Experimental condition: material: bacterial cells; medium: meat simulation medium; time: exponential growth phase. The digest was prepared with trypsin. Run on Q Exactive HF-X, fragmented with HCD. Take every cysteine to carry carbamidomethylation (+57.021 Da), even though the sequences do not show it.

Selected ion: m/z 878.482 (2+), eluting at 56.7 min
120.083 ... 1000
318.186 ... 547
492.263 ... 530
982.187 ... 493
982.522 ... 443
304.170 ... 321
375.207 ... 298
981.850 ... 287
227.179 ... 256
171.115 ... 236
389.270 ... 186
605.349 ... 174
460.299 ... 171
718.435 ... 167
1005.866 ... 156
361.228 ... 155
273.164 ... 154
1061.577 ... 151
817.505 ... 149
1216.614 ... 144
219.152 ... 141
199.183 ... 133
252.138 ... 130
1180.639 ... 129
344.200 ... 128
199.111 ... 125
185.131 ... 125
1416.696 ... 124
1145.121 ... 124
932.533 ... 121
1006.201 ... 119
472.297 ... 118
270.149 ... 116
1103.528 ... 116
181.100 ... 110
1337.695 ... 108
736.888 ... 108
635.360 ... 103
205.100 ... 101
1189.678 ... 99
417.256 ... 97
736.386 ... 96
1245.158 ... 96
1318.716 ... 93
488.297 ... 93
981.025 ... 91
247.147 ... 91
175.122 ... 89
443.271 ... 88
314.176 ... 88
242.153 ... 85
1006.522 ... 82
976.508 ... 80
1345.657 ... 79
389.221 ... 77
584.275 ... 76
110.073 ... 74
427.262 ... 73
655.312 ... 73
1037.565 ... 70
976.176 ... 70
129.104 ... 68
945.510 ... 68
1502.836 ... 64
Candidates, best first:
1) ILIAELD(-h2o)GAGADYPLSR (very low, 35%)
Marked peaks:
m/z 175.122: y1
m/z 472.297: y4
m/z 635.360: y5
m/z 1103.528: y11
m/z 1216.614: y12
m/z 1345.657: y13
m/z 1416.696: y14
m/z 227.179: b2
m/z 199.183: a2